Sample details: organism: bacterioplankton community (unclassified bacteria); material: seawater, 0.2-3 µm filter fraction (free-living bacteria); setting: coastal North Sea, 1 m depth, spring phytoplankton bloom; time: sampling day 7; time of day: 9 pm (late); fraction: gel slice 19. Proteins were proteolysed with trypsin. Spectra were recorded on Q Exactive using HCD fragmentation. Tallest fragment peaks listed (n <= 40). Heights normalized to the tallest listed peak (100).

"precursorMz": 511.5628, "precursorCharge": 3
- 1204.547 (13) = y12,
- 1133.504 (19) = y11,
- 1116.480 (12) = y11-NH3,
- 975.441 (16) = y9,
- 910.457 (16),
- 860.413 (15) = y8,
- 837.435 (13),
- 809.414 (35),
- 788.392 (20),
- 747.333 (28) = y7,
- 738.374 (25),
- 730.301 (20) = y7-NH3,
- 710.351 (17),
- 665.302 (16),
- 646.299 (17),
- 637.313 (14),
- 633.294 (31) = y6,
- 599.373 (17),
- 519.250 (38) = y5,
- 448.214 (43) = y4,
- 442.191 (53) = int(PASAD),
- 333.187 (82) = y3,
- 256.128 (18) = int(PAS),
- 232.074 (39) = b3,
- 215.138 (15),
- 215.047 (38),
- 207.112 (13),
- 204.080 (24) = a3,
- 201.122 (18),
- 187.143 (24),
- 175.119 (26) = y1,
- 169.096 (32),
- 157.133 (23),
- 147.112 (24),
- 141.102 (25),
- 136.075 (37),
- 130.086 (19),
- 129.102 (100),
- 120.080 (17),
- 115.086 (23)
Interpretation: GACPASADLNNADGTR, very strong
Modified residues: none
Formula: C59H97N21O25S
Theoretical neutral mass: 1531.6685 Da
Mass error: -1.3 ppm
Intensity explained: 44%
Bond coverage: 11 of 15
Order taken from the database: G1-C3, S6-A7, G14-T15